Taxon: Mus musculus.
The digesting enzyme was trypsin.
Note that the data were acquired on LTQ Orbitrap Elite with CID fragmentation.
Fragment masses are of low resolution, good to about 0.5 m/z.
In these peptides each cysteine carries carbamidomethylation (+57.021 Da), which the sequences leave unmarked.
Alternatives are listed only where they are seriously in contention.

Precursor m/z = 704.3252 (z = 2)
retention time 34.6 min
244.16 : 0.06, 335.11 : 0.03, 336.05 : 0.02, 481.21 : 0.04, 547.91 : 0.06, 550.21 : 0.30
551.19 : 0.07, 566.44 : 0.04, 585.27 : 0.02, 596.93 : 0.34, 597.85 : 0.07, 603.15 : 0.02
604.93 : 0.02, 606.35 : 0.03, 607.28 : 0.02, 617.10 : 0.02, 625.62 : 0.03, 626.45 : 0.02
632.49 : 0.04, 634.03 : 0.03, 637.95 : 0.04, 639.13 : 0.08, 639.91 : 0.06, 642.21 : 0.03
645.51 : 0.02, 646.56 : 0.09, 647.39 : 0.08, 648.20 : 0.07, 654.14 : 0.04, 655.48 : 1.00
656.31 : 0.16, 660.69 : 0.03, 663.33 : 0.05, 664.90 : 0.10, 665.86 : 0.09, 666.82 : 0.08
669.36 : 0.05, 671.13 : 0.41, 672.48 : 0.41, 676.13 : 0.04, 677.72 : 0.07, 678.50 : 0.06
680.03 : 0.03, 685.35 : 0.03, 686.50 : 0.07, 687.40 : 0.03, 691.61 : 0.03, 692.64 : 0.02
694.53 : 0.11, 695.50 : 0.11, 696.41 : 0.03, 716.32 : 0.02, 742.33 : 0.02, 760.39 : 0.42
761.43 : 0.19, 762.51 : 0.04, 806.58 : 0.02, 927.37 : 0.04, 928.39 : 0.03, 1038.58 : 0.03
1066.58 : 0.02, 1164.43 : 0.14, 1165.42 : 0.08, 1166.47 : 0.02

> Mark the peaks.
{"655.48": "precursor-H3PO4 2+", "760.39": "y7", "596.93": "y10 2+", "550.21": "b5-H3PO4", "761.43": "y7 isotope", "1164.43": "b10", "1165.42": "b10 isotope", "551.19": "b5-H3PO4 isotope", "244.16": "y2", "663.33": "y6", "927.37": "y8", "566.44": "y5", "481.21": "b4", "335.11": "b3-H2O", "928.39": "y8 isotope", "1066.58": "b10-H3PO4"}

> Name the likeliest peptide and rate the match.
SQHQS(ph)PPPPQPK
Match confidence: firm

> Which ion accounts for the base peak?
The signal at m/z 655.48 corresponds to precursor-H3PO4 2+, namely the whole peptide after loss of phosphoric acid.